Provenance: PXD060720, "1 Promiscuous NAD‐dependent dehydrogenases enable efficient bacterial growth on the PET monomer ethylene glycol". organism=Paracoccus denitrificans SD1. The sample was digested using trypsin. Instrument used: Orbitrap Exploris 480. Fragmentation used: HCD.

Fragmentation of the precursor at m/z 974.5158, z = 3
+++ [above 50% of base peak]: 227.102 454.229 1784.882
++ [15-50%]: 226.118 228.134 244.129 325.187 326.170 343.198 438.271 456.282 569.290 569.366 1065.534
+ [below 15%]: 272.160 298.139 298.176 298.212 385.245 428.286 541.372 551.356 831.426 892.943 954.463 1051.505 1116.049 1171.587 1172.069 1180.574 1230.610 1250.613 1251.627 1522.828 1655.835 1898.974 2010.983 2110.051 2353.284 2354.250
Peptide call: ALLSALPENATGDRLPTVGSFLEPEVQP (fairly high, 90%)
Mods: none | Theoretical neutral mass: 2920.5182 Da | Intensity explained: 69% | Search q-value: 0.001 | From protein: ABC transporter related protein (Pden_1668, A1B2M1) | Residues: 252-279 | Protein's organism: Paracoccus denitrificans
Marked peaks:
226.118 → y2-H2O
227.102 → y2-NH3
228.134 → int. VQ
244.129 → y2
272.160 → int. LSA
298.176 → int. PTV
298.212 → b3
325.187 → y3-H2O
326.170 → y3-NH3
343.198 → y3
385.245 → b4
428.286 → a5
438.271 → b5-H2O
454.229 → y4-H2O
456.282 → b5
541.372 → a6
551.356 → b6-H2O
569.290 → y5
569.366 → b6
1522.828 → b15
2110.051 → y20-NH3